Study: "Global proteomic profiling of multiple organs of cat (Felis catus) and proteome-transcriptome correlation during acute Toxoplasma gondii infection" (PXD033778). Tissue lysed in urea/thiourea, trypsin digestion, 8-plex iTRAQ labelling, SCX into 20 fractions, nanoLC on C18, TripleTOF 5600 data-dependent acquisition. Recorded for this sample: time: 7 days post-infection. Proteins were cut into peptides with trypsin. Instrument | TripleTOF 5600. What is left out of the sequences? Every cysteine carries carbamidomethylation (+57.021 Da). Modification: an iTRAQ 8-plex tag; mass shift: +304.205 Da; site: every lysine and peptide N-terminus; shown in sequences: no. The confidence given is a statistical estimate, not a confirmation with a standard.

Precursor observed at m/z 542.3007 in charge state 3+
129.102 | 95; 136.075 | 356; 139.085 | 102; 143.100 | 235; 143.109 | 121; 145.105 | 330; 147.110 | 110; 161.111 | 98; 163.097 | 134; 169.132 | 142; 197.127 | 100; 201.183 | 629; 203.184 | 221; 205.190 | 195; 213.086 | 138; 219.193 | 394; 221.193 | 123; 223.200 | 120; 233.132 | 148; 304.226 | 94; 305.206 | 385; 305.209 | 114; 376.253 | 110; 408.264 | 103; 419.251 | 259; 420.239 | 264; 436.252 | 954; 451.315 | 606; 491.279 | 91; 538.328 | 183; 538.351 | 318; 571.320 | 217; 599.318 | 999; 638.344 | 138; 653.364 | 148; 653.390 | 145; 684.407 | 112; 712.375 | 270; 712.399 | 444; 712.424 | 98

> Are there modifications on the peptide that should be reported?
Yes; oxidation on M4.

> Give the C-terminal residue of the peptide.
The residue is lysine (K).

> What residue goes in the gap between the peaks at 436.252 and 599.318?
For a gap of 163.066, the match is tyrosine (Y), with residue mass 163.063.

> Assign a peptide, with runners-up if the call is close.
MYLM[+15.9949]LDSK 0.99

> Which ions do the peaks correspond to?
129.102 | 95 ?; 136.075 | 356 imm Y; 139.085 | 102 ?; 143.100 | 235 ?; 143.109 | 121 ?; 145.105 | 330 ?; 147.110 | 110 ?; 161.111 | 98 ?; 163.097 | 134 ?; 169.132 | 142 ?; 197.127 | 100 ?; 201.183 | 629 ?; 203.184 | 221 ?; 205.190 | 195 ?; 213.086 | 138 ?; 219.193 | 394 ?; 221.193 | 123 ?; 223.200 | 120 ?; 233.132 | 148 ?; 304.226 | 94 ?; 305.206 | 385 ?; 305.209 | 114 ?; 376.253 | 110 ?; 408.264 | 103 a1; 419.251 | 259 ?; 420.239 | 264 ?; 436.252 | 954 b1; 451.315 | 606 y1; 491.279 | 91 ?; 538.328 | 183 ?; 538.351 | 318 y2; 571.320 | 217 a2; 599.318 | 999 b2; 638.344 | 138 ?; 653.364 | 148 y3; 653.390 | 145 ?; 684.407 | 112 a3; 712.375 | 270 ?; 712.399 | 444 b3; 712.424 | 98 ?

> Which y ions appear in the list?
y1, y2 and y3.

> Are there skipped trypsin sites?
Count: 0.